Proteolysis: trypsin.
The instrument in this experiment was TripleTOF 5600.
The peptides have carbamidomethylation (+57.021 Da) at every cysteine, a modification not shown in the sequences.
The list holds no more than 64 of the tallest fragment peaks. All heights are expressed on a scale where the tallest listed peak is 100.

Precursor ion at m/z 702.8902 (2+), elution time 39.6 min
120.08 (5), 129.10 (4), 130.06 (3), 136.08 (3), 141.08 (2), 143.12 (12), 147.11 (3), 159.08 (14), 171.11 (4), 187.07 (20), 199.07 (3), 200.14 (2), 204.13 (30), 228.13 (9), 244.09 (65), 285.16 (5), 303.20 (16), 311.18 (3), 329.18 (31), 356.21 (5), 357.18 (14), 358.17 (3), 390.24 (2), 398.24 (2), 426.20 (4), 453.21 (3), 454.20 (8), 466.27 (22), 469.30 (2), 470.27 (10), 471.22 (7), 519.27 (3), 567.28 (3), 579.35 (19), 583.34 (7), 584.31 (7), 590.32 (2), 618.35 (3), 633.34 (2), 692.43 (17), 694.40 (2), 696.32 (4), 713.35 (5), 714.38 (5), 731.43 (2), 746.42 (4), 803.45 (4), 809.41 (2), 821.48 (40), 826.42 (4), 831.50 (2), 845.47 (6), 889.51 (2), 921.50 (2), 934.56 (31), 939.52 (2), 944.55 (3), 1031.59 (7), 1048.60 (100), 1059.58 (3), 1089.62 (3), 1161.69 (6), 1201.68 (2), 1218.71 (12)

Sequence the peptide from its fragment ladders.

The precursor ion (m/z 702.8902, charge 2+) has a neutral mass of 1403.766 Da.

y ladder from the C-terminus, baseline water + proton = 19.018:
y1 147.11: +128.09 = K
y2 204.13: +57.02 = G
y3 303.20: +99.07 = V
y4 466.27: +163.07 = Y
y5 579.35: +113.08 = L/I
y6 692.43: +113.08 = L/I
y7 821.48: +129.05 = E
y8 934.56: +113.08 = L/I
y9 1048.60: +114.04 = N
y10 1161.69: +113.09 = L/I
y11 1218.71: +57.02 = G
Interval from the last y ion to the full peptide (MH+): 186.06 = a mass that would fit W, or A + D, or E + G

Take a proton (1.007) as the start and read the b series from the N-terminus:
b 187.07: +186.06 = a mass that would fit W, or A + D, or E + G
b 244.09: +57.02 = G
b 357.18: +113.09 = L/I
b 471.22: +114.04 = N
b 584.31: +113.09 = L/I
b 713.35: +129.04 = E
b 826.42: +113.07 = L/I
b 939.52: +113.10 = L/I

These steps get as far as [gap 186.06]GLNLELLYVGK, leaving the gaps open. L = Leu or Ile.

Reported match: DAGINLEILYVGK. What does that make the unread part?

186.06 = DA (calculated 186.064)
Calculated mass 1403.766 Da; observed 1403.766 Da.

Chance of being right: 99%
Peak identities: 129.10 [y1-H2O], 136.08 [immonium Y], 143.12 [internal GI-CO], 147.11 [y1], 159.08 [a2], 171.11 [internal GI], 187.07 [b2], 200.14 [internal IN-CO], 204.13 [y2], 228.13 [internal IN], 244.09 [b3], 285.16 [internal GIN], 303.20 [y3], 329.18 [a4], 357.18 [b4], 390.24 [internal ILY], 398.24 [internal GINL], 453.21 [b5-H2O], 454.20 [b5-NH3], 466.27 [y4], 470.27 [internal INLE], 471.22 [b5], 567.28 [b6-NH3], 579.35 [y5], 584.31 [b6], 692.43 [y6], 696.32 [b7-NH3], 713.35 [b7], 809.41 [b8-NH3], 821.48 [y7], 826.42 [b8], 921.50 [b9-H2O], 934.56 [y8], 939.52 [b9], 1031.59 [y9-NH3], 1048.60 [y9], 1161.69 [y10], 1201.68 [y11-NH3], 1218.71 [y11]